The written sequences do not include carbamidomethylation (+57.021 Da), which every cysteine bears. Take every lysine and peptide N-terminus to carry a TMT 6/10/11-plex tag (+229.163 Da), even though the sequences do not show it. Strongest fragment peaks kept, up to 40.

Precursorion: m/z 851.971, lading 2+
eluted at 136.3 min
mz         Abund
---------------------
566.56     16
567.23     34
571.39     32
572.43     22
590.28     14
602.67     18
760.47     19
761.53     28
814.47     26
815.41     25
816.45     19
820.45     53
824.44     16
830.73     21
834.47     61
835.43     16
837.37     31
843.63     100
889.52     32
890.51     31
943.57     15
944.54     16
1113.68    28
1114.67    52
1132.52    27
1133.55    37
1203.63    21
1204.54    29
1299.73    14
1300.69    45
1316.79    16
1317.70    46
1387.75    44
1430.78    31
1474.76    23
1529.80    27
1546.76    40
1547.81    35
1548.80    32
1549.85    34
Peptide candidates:
* SSWGLENEALIVR 0.99
Mods: only the fixed ones | Formula: C73[13C]4H124N19[15N]O23 | Calculated monoisotopic mass: 1701.9253 Da | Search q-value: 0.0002 | Taxon: Mus musculus | Neutral mass: 1701.927 Da | Stretches of unproven order: S1-S2, G4-L5, N7-E8, I11-R13
Annotated peaks: y5 at 571.39; b3 at 590.28; b5 at 760.47; y7 at 814.47; b6 at 889.52; y8 at 943.57; y10 at 1113.68; b8 at 1132.52; b9 at 1203.63; y11 at 1299.73; b10 at 1316.79

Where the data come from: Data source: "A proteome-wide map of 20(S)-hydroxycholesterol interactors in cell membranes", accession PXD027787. The sample originates from Mus musculus. Experimental condition: strain: NIH3T3; material: cell lysate; extract: biotinylated 20(S)-hydroxycholesterol probe pulldown; method: TMT6plex labelling, real-time search. Digestion was done with trypsin. MS/MS fragmentation: CID. Expect fragment mass errors of up to 0.5 m/z.